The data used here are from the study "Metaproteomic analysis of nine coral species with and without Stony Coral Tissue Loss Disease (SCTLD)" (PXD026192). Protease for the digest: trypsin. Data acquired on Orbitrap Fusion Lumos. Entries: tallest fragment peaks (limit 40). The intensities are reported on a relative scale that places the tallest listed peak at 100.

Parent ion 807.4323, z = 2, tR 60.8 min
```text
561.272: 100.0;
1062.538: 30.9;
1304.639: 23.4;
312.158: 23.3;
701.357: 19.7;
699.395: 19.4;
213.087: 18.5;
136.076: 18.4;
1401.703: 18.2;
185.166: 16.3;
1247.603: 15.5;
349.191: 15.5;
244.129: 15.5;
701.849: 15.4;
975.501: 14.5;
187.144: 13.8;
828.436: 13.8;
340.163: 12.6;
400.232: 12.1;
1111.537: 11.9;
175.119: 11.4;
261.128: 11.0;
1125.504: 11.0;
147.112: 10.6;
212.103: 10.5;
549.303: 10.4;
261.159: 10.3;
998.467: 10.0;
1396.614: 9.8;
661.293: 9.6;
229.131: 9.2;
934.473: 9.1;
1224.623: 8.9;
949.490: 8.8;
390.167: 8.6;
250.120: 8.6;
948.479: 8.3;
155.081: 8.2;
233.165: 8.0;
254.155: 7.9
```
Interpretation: VLPGGQSFEWLRPQ
Match confidence: near certain
Other possibilities: n/a
PTMs: none | Elemental formula: C75H112N20O20 | Monoisotopic mass: 1612.8362 Da | Mass error: +8.6 ppm | Intensity explained: 36% | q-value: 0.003 | Observed mass: 1612.850 Da | Specificity: one end was not made by the enzyme | Order taken from the database: V1-L2, G5-Q6, W10-L11, P13-Q14
Fragment matches:
  185.17 a2
  212.10 PGG internal
  244.13 y2
  340.16 PGGQ internal
  400.23 y3
  699.40 y5
  701.36 y12^2+
  828.44 y6
  975.50 y7
  1062.54 y8
  1247.60 y10
  1304.64 y11
  1401.70 y12